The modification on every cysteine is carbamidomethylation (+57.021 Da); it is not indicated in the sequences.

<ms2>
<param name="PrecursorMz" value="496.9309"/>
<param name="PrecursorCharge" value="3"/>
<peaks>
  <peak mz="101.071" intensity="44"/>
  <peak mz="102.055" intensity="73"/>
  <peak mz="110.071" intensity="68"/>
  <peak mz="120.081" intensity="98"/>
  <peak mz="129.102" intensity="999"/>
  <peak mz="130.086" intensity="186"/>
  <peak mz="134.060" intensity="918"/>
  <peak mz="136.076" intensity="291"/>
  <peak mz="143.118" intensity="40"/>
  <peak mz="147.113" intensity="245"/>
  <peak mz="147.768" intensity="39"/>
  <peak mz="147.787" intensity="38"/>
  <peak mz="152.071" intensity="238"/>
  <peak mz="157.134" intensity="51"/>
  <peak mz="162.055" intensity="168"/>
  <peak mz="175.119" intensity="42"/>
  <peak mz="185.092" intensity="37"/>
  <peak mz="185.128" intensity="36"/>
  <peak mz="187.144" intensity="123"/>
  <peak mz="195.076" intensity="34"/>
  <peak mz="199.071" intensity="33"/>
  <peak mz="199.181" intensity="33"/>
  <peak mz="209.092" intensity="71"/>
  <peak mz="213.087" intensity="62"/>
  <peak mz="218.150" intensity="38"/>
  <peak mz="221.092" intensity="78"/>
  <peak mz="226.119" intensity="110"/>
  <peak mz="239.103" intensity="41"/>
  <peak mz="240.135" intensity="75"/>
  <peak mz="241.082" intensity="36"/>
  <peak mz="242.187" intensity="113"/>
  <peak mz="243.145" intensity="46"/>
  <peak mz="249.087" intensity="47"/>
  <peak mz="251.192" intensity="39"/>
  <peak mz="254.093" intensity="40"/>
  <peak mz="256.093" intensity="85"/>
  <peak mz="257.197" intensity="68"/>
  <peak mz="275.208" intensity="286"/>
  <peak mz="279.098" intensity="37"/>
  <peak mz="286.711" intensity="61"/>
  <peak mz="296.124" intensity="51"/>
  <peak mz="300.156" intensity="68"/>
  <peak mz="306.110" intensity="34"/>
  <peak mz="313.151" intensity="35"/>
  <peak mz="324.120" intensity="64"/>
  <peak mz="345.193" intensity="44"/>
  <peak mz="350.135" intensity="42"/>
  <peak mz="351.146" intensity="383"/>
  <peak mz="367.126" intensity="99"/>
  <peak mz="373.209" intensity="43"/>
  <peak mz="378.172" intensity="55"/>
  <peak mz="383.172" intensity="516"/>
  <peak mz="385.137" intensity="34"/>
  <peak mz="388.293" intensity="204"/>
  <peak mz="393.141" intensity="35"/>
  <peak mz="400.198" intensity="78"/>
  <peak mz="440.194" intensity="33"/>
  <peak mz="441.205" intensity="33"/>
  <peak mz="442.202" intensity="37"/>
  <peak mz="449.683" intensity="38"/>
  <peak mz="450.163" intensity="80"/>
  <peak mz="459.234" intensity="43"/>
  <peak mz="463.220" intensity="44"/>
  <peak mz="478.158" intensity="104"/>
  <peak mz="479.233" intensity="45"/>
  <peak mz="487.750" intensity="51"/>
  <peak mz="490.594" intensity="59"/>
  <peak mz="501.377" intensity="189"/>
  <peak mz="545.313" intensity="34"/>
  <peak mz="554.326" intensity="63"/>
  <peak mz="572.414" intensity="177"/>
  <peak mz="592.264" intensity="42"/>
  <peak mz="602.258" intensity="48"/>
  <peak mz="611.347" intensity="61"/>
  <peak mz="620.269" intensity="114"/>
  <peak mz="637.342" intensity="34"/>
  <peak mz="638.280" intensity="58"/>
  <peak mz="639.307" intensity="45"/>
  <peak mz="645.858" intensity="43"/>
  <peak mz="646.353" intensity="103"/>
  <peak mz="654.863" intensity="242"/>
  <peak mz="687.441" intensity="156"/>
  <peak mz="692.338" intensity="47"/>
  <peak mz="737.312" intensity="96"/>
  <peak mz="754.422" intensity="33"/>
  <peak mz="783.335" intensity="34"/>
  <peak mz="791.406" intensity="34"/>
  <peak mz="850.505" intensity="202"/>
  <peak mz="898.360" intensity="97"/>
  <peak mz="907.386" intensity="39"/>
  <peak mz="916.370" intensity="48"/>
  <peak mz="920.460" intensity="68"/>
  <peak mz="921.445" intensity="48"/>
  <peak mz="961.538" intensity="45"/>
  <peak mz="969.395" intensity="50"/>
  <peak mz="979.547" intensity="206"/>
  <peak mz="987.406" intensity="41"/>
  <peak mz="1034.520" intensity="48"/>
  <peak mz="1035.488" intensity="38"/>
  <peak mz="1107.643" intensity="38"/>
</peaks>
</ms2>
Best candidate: LSN[Deamidated]EEVEN[Deamidated]ALIKK
Match probability: 0.98
Modifications: deamidation on N3 and deamidation on N8 | Theoretical neutral mass: 1487.7719 Da | Explained intensity: 27% | Bonds covered: 7 of 12 | Residues the ladder does not order: S2-E7
Ions assigned: 147.113 -> y1, 275.208 -> y2, 388.293 -> y3, 501.377 -> y4, 251.192 -> y4 2+, 572.414 -> y5, 286.711 -> y5 2+, 687.441 -> y6, 459.234 -> y12 3+, 129.102 -> y1-H2O, 130.086 -> y1-NH3, 257.197 -> y2-H2O, 102.055 -> E immonium

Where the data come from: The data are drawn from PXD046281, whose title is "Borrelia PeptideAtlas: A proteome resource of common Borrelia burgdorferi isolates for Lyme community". The biological material was derived from Borreliella burgdorferi. The sample: run type: fraction series; strain: B31-5A4; extract: total proteome, high pH reversed-phase fractionation; fraction: fraction 6.